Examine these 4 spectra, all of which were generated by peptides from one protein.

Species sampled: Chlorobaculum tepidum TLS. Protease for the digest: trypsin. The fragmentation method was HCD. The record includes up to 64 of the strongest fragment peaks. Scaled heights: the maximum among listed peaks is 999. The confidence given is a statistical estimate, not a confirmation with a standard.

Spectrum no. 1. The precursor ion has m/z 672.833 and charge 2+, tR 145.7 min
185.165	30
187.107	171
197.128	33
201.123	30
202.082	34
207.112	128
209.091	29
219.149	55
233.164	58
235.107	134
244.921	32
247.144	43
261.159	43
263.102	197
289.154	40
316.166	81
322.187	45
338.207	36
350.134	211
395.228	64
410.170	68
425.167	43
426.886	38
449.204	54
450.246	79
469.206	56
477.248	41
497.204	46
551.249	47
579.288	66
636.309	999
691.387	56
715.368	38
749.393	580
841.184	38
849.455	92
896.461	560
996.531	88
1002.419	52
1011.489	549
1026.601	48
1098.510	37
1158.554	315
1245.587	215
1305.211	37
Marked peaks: 187.107 b2 | 207.112 internal SF-CO | 233.164 internal FI-CO | 235.107 internal SF | 261.159 internal FI | 263.102 internal FD | 316.166 b3-H2O | 322.187 y2 | 350.134 internal SFD | 410.170 internal FDF | 449.204 b4 | 450.246 y3 | 497.204 internal SFDF | 579.288 y4 | 636.309 y5 | 749.393 y6 | 896.461 y7 | 1011.489 y8 | 1158.554 y9 | 1245.587 y10
Best candidate: VSFDFIGEQFR
Posterior probability: 99%

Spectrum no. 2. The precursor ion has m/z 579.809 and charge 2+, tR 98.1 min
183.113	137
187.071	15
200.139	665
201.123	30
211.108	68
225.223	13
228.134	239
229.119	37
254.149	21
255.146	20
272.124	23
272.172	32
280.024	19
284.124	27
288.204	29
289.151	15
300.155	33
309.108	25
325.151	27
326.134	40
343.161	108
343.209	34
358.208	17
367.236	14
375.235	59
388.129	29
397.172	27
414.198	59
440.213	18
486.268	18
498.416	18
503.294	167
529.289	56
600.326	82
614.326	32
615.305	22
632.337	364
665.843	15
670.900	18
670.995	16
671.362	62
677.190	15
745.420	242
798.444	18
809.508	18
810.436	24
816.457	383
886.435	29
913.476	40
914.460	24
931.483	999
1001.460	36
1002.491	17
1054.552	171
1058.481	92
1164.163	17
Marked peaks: 183.113 internal SI-H2O | 187.071 internal DA | 200.139 a2 | 201.123 internal SI | 211.108 b2-NH3 | 228.134 b2 | 229.119 internal LD | 288.204 y2 | 300.155 internal LDA | 325.151 b3-H2O | 326.134 b3-NH3 | 343.161 b3 | 358.208 y3-NH3 | 375.235 y3 | 397.172 b4-NH3 | 414.198 b4 | 486.268 y4-NH3 | 503.294 y4 | 614.326 y5-H2O | 615.305 y5-NH3 | 632.337 y5 | 745.420 y6 | 798.444 y7-H2O | 816.457 y7 | 913.476 y8-H2O | 914.460 y8-NH3 | 931.483 y8
Best candidate: NLDAIEQSIR
Posterior probability: 99%

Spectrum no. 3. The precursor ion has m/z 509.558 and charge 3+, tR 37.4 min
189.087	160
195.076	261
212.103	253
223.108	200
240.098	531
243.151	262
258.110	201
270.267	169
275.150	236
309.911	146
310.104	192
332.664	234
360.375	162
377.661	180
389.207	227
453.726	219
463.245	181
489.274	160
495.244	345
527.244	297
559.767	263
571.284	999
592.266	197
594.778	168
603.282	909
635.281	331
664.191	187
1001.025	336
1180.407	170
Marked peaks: 240.098 b2-H2O | 243.151 y4-CH4SO²⁺ | 258.110 b2 | 275.150 y4²⁺ | 332.664 y5²⁺ | 389.207 y6²⁺ | 453.726 y7²⁺ | 495.244 y8-CH4SO²⁺ | 527.244 y8²⁺ | 603.282 y10-CH4SO²⁺ | 635.281 y10²⁺
Best candidate: EQSEM(ox)EIDM(ox)ARR
Posterior probability: 99%

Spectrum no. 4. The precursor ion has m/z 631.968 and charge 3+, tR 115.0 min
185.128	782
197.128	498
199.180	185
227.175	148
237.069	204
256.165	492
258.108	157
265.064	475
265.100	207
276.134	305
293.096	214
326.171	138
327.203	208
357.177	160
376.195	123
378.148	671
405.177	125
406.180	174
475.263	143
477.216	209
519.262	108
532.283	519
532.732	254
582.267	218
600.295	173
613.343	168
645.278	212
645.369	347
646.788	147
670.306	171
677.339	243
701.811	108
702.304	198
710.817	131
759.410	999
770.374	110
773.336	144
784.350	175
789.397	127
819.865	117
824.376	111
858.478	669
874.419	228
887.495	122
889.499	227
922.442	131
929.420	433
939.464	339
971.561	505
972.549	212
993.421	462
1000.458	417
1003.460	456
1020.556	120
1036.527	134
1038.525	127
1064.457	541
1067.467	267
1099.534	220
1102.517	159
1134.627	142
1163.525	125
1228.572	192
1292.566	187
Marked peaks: 185.128 b2 | 256.165 b3 | 327.203 b4 | 357.177 internal QEV | 405.177 internal FQE | 532.732 y9²⁺ | 582.267 y10²⁺ | 645.278 y5 | 646.788 y11²⁺ | 701.811 y12-H2O²⁺ | 702.304 y12-NH3²⁺ | 710.817 y12²⁺ | 773.336 y6 | 784.350 y13²⁺ | 819.865 y14²⁺ | 929.420 y8-CH4SO | 993.421 y8 | 1000.458 y9-CH4SO | 1064.457 y9 | 1099.534 y10-CH4SO | 1163.525 y10 | 1228.572 y11-CH4SO | 1292.566 y11
Best candidate: ALAAFQEVAGYQHDM(ox)AR
Posterior probability: 99%

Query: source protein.
LipD protein, putative (CT2049, Q8KAV2).

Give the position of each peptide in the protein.
NLDAIEQSIR (181-190), ALAAFQEVAGYQHDMAR (282-298), EQSEMEIDMARR (365-376), VSFDFIGEQFR (397-407).

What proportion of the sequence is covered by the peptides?
50/450 residues (11%).